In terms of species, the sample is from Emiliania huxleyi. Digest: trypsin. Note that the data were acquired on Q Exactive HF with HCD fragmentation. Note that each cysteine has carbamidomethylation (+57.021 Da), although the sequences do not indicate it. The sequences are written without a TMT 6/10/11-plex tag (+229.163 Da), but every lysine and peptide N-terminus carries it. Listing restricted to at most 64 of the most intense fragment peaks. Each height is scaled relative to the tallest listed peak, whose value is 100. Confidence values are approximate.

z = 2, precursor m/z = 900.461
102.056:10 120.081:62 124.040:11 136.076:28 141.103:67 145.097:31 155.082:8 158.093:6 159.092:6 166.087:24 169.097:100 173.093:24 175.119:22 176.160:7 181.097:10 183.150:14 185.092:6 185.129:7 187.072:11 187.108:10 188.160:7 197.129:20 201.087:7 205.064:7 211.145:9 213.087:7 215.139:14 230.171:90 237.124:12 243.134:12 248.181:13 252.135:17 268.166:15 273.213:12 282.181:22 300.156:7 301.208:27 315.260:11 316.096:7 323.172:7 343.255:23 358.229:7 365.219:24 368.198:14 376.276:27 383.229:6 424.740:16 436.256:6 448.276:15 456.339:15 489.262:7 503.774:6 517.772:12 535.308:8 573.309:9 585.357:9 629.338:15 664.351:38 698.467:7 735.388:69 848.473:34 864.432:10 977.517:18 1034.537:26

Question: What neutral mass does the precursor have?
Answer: With 1.00728 as the proton mass, (m/z − 1.00728) × 2 = 1798.907 Da.

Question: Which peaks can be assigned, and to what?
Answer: 166.087 = y1; 237.124 = y2; 301.208 = b1; 448.276 = b2; 535.308 = b3; 664.351 = b4; 735.388 = b5; 848.473 = b6; 977.517 = b7; 1034.537 = b8; 273.213 = a1; 282.181 = PAL internal; 300.156 = LEG internal; 383.229 = PALT internal; 102.056 = immonium E; 120.081 = immonium F; 230.171 = tag ion

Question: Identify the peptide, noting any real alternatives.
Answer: AFSEALEGM[Oxidation]PALTAF (prob. 95%)

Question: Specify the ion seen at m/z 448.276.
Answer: m/z 448.276 corresponds to b2, i.e. the first 2 residues (AF), charge 1+.

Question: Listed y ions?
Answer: y1 and y2.